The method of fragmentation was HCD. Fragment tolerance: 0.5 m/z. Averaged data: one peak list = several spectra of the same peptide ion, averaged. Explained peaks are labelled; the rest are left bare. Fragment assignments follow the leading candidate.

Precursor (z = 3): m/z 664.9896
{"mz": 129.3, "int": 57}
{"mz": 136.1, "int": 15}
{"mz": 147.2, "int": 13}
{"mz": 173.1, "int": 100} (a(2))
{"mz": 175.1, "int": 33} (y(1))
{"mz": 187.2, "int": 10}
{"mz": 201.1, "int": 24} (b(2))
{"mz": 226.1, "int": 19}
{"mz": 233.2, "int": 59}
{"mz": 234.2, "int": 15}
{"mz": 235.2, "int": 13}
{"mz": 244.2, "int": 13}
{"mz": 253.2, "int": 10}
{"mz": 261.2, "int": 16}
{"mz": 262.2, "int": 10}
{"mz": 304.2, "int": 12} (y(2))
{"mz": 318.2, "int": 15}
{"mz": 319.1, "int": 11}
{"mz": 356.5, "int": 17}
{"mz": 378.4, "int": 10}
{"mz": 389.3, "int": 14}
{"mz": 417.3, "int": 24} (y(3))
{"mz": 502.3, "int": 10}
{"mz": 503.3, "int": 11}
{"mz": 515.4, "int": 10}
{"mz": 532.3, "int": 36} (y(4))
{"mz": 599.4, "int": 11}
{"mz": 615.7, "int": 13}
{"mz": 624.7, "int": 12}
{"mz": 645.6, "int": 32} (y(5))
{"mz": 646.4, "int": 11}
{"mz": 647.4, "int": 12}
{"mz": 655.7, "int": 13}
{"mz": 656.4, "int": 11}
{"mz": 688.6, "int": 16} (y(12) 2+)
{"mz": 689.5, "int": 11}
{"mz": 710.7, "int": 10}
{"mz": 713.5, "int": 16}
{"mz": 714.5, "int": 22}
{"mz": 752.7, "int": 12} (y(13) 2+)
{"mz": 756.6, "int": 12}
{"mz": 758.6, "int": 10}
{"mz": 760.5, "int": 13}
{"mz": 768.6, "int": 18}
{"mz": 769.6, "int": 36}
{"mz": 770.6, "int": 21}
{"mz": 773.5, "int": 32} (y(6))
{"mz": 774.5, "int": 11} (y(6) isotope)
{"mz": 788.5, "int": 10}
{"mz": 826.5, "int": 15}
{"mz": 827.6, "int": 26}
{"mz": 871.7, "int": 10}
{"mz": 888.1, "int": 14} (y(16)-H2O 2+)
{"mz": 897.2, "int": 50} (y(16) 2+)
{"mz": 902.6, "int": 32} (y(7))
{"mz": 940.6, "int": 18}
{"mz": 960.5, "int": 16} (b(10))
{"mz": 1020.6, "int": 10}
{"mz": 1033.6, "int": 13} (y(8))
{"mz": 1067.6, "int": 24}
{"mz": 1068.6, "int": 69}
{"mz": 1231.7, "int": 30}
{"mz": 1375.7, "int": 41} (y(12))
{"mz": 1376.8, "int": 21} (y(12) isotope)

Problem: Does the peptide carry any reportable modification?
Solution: No, none to report.

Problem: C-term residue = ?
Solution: Arginine, symbol R.

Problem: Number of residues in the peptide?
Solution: Peptide length = 18 residues.

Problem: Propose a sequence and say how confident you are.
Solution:
  SISSDKPSSAMEQLDIER	firm

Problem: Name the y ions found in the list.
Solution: y1, y2, y3, y4, y5, y6, y7, y8, y12, y13 and y16.

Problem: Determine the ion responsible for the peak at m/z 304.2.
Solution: m/z 304.2 is labelled y(2), which refers to the last 2 residues (ER), charge 1+.

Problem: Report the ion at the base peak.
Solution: Ion a(2) is the peak at m/z 173.1: the first 2 residues (SI), charge 1+, minus CO.